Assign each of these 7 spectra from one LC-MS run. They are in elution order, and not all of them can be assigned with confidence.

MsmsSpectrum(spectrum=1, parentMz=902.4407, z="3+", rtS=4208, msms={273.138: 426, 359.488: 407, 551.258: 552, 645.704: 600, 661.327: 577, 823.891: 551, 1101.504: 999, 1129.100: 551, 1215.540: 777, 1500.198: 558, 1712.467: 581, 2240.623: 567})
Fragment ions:
y(5)	661.327
y(9)	1101.504
y(9)^2+	551.258
y(10)	1215.540
Top hit: KSTNVALSSIM(+15.99)GGQVNPDEVAHFMR selected as M+1, 60%

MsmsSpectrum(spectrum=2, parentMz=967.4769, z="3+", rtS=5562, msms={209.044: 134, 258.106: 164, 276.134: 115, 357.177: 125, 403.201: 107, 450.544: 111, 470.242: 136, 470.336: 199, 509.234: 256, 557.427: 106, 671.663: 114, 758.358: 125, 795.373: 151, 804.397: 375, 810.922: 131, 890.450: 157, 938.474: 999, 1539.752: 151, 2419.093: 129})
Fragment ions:
y(4)	470.242
y(16)	1539.752
y(20)^2+	938.474
b(3)	258.106
internal AGF	276.134
internal QEV	357.177
internal PPAAGD	509.234
Top hit: EAGFQEVYVPPAAGDSGAALGAALWHSAR selected as M+2, 60%

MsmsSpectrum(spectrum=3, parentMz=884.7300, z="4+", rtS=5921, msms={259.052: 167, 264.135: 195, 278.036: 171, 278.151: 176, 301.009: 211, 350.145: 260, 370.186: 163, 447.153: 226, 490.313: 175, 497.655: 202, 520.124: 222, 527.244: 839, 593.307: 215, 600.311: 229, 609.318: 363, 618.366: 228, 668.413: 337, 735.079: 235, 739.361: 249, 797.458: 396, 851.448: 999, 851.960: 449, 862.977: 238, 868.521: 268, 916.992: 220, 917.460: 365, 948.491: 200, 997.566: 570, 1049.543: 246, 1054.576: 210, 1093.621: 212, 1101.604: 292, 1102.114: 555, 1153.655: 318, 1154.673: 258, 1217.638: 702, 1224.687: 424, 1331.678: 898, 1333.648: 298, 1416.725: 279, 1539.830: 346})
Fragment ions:
y(7)	797.458
y(9)	997.566
y(11)	1153.655
y(12)	1224.687
y(15)	1539.830
y(22)^2+	1101.604
b(8)	868.521
b(12)	1331.678
y(22)^2+ iso1	1102.114
Top hit: VRELGITVGQYDPGPLNAITDVAGVTVGHTTLIR selected as M+3, 35%; or VRELGITVGQ(+0.98)YDPGPLNAITDVAGVTVGHTTLIR selected as M+2, 25%
The 1 Da shift has two readings: isotope or deamidation.

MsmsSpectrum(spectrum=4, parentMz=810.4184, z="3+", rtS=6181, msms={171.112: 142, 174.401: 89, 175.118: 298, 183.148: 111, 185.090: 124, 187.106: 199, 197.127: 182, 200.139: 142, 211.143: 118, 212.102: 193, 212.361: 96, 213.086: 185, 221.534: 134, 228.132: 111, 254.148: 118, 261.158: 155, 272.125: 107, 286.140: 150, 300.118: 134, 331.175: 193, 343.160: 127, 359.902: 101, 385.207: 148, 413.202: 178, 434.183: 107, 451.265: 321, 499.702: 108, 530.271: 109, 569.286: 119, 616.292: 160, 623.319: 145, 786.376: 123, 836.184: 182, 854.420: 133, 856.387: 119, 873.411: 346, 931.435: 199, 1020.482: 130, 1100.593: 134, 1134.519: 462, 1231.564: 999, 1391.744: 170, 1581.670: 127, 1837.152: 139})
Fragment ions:
y(1)	175.118
y(3)	451.265
y(5)	623.319
y(6)	786.376
y(7)	873.411
y(8)	1020.482
y(10)	1134.519
y(11)	1231.564
y(11)^2+	616.292
y(7)-NH3	856.387
b(2)-H2O	213.086
b(3)-H2O	300.118
b(4)-H2O	413.202
b(6)-H2O	569.286
b(9)-H2O	854.420
internal GL	171.112
internal LP-CO	183.148
internal LP	211.143
internal PGG	212.102
internal DGV	272.125
internal GLD	286.140
internal GLDG	343.160
internal VGLD	385.207
Top hit: ETSLVGLDGVILPGGFSYGDYLR selected as M+1, 90%
Monoisotopic mass: 2427.2322 Da
Matched intensity: 63%
Protein: Phosphoribosylformylglycinamidine synthase subunit PurQ (purQ, A0A0K2G9V6)
Residues the ladder does not order: E1-L12, G19-D20, Y21-L22

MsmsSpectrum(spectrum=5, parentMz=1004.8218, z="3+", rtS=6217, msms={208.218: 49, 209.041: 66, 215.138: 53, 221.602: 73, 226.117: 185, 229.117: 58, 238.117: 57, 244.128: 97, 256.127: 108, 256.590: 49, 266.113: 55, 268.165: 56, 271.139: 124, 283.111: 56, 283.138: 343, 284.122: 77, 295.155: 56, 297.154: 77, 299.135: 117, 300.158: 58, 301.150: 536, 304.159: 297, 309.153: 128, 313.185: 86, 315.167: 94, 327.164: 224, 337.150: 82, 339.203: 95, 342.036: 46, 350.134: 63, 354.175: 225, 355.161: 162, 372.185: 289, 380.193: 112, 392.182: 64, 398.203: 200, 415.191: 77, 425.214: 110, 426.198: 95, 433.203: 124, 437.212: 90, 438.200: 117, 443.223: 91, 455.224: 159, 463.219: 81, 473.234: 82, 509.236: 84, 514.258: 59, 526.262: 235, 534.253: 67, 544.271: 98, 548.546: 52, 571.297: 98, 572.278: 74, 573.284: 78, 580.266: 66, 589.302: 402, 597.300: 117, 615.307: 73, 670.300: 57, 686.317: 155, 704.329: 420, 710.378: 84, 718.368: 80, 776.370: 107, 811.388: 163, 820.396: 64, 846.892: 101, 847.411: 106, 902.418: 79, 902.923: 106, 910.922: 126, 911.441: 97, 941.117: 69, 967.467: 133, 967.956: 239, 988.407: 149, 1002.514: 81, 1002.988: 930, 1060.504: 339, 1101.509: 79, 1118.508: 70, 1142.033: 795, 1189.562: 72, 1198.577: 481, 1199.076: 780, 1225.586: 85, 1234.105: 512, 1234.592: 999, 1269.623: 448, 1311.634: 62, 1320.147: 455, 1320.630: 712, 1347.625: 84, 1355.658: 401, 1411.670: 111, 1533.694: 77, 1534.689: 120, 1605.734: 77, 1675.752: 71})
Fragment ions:
y(2)	304.159
y(3)	433.203
y(4)	589.302
y(4)^2+	295.155
y(5)	704.329
y(8)	1118.508
y(13)^2+	811.388
y(14)^2+	846.892
y(15)^2+	910.922
y(16)^2+	967.467
y(17)^2+	1002.988
y(18)^2+	1060.504
y(19)^2+	1142.033
y(20)^2+	1198.577
y(21)^2+	1234.105
y(22)^2+	1269.623
y(23)^2+	1320.147
y(24)^2+	1355.658
b(3)	301.150
b(4)	372.185
b(5)	473.234
b(6)	544.271
b(7)	615.307
y(3)-H2O	415.191
y(4)-H2O	571.297
y(4)-NH3	572.278
y(5)-H2O	686.317
y(7)-NH3	988.407
y(12)-NH3	1533.694
y(14)-NH3	1675.752
y(15)-NH3^2+	902.418
y(20)-H2O^2+	1189.562
y(21)-NH3^2+	1225.586
y(23)-NH3^2+	1311.634
b(3)-H2O	283.138
b(3)-NH3	284.122
b(4)-H2O	354.175
b(4)-NH3	355.161
b(5)-H2O	455.224
b(6)-H2O	526.262
b(7)-H2O	597.300
b(8)-H2O	710.378
internal ATA-H2O	226.117
internal EV	229.117
internal ATA	244.128
internal AQA	271.139
internal ALQ	313.185
internal ATAA	315.167
internal YDA	350.134
internal LYD	392.182
internal ALYD	463.219
y(4)-NH3 iso1	573.284
y(15)-NH3^2+ iso1	902.923
y(20)^2+ iso1	1199.076
y(12)-NH3 iso1	1534.689
Top hit: TAQATAALYDALQAAGFEVLWDDREER selected as M+2, 99%
Monoisotopic mass: 3009.4468 Da
Matched intensity: 68%
Protein: Proline--tRNA ligase (proS, A0A0K2GAC6)
Residues the ladder does not order: T1-Q3, A15-V19, L20-D22, E26-R27

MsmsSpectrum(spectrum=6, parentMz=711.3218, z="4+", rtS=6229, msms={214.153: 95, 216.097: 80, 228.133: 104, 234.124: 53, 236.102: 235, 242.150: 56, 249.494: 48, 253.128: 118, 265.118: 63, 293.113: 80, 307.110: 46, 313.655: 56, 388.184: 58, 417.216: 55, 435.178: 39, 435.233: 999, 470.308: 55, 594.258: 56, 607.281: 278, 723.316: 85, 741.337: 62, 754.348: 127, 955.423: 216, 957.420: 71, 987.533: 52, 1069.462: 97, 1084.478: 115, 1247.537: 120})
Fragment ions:
y(3)	435.233
y(5)	607.281
y(6)	754.348
y(8)	955.423
y(10)	1247.537
b(2)	253.128
b(9)	1069.462
b(6)-H2O	723.316
internal QI-CO	214.153
internal SQ	216.097
internal VQ	228.133
internal QI	242.150
internal YE-CO	265.118
internal YE	293.113
Top hit: VH(+15.99)SQWSVNDWVQIYESNFGDPYR, 30%; or VHSQW(+15.99)SVNDWVQIYESNFGDPYR, 5%
Same sequence; the site is what is uncertain.

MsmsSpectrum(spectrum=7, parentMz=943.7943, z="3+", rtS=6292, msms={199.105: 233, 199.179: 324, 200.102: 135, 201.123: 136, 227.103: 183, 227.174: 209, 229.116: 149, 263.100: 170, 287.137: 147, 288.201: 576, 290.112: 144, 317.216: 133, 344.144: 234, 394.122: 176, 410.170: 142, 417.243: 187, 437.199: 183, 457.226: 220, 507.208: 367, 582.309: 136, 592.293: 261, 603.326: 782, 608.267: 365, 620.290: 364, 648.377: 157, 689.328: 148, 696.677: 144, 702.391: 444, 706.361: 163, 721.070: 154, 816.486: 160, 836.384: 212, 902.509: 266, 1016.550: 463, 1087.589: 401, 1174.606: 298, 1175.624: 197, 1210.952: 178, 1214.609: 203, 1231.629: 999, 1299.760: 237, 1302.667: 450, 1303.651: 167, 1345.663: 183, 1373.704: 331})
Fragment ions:
y(2)	288.201
y(3)	417.243
y(4)	603.326
y(5)	702.391
y(7)	902.509
y(8)	1016.550
y(9)	1087.589
y(10)	1174.606
y(11)	1231.629
y(12)	1302.667
y(13)	1373.704
b(2)	227.174
b(4)	457.226
b(5)	620.290
y(11)-NH3	1214.609
a(2)	199.179
a(5)	592.293
internal PT	199.105
internal AAG	200.102
internal SL	201.123
internal LD	229.116
internal FD	263.100
internal LDD	344.144
internal DDY	394.122
internal FFD	410.170
internal LDDY	507.208
internal PTFFD	608.267
Top hit: LLDDYPTFFDVEAAGSANSLVWELR selected as M+1, 99%
Monoisotopic mass: 2827.3705 Da
Matched intensity: 75%
Protein: Protein translocase subunit SecD (secD, A0A0K2GGE0)
Residues the ladder does not order: P6-E12, S19-L20, L24-R25

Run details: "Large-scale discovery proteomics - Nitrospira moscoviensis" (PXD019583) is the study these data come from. Species of origin: Nitrospira moscoviensis. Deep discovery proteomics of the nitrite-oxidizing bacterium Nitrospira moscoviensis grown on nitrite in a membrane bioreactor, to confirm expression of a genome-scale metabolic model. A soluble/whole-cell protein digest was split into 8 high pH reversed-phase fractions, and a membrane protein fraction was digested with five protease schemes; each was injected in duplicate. The sample: run type: fraction series; strain: M-1; genome: NZ_CP011801.1; material: cells; medium: NOB mineral salts medium with nitrite; setting: membrane bioreactor, steady state; extract: soluble protein fraction, high pH reversed-phase fractionated; fraction: high pH fraction 7. Cleaved with trypsin. Spectra from Q Exactive.